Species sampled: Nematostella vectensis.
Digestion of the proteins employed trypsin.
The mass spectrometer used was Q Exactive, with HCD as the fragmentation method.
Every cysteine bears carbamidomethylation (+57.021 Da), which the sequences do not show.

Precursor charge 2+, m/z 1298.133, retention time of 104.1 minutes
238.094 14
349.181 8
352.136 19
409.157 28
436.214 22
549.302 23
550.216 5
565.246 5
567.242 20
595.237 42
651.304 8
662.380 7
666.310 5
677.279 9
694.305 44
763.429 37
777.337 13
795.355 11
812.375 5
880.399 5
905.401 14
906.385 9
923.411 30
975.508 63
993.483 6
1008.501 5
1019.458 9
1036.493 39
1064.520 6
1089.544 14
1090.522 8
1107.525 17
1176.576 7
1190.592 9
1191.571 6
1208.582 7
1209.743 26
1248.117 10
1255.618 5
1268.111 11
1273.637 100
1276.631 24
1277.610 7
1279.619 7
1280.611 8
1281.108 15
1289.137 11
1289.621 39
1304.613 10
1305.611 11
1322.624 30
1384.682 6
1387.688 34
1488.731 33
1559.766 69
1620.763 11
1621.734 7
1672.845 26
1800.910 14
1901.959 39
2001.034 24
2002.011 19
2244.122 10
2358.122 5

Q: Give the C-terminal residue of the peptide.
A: R = arginine.

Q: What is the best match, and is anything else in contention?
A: (+43.01)-GHNGWVTQIATNPSNPDTILSSSR (confidence 90%)

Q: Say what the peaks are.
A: y3 349.181; y4 436.214; y5 549.302; y6 662.380; y7 763.429; y9 975.508; y10 1089.544; y11 1176.576; y12 1273.637; y13 1387.688; y14 1488.731; y15 1559.766; y16 1672.845; y17 1800.910; y18 1901.959; y19 2001.034; y21 2244.122; y23++ 1248.117; b2 238.094; b3 352.136; b4 409.157; b5 595.237; b6 694.305; b7 795.355; b8 923.411; b9 1036.493; b10 1107.525; b11 1208.582; b12 1322.624; b15 1620.763; y12-H2O 1255.618; b6-NH3 677.279; b7-H2O 777.337; b8-H2O 905.401; b8-NH3 906.385; b9-NH3 1019.458; b12-H2O 1304.613; b12-NH3 1305.611; a5 567.242; a6 666.310; a9 1008.501; prec-H2O++ 1289.137; prec-NH3++ 1289.621